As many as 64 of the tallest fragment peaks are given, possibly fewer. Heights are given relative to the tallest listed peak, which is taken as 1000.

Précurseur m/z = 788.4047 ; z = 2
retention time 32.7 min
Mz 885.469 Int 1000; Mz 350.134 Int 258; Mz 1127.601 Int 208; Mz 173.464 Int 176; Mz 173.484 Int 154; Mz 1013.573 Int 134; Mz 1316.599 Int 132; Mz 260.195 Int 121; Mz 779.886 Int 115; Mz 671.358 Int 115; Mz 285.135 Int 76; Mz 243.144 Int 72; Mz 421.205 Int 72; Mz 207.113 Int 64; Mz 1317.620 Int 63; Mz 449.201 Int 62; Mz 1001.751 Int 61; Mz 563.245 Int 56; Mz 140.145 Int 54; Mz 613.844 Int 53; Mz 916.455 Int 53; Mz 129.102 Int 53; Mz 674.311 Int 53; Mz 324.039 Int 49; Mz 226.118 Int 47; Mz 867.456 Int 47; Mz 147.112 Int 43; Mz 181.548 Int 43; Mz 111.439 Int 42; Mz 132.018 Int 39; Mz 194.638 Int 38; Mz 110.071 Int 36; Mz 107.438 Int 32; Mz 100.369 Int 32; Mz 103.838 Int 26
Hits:
  SFDVNKPGAGVEDLK (very high)
PTMs: none; Share of listed intensity explained: 75%; Protein's organism: Schizosaccharomyces japonicus; Precursor neutral mass: 1574.795 Da
Explained peaks: {"y(1)": 147.112, "y(2)": 260.195, "y(9)": 885.469, "y(10)": 1013.573, "y(11)": 1127.601, "y(12)^2+": 613.844, "y(13)^2+": 671.358, "b(3)": 350.134, "b(4)": 449.201, "b(5)": 563.245, "b(9)": 916.455, "b(13)": 1316.599, "y(1)-H2O": 129.102, "y(9)-H2O": 867.456, "b(6)-NH3": 674.311, "a(2)": 207.113, "a(4)": 421.205, "precursor-NH3^2+": 779.886, "internal PGA": 226.118, "internal NK": 243.144}

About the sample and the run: The sample was prepared from Schizosaccharomyces japonicus. The study asks which proteins stably or transiently associate with the nuclear poly(A)-binding protein Pab2 in fission yeast Schizosaccharomyces japonicus, as part of work on Pab2's role in centromeric heterochromatin. Biotinylated proteins from a strain expressing Pab2-TurboID were compared with those from the untagged parental strain. The digesting enzyme was trypsin. Fragment spectra were generated by HCD and measured on Orbitrap Fusion.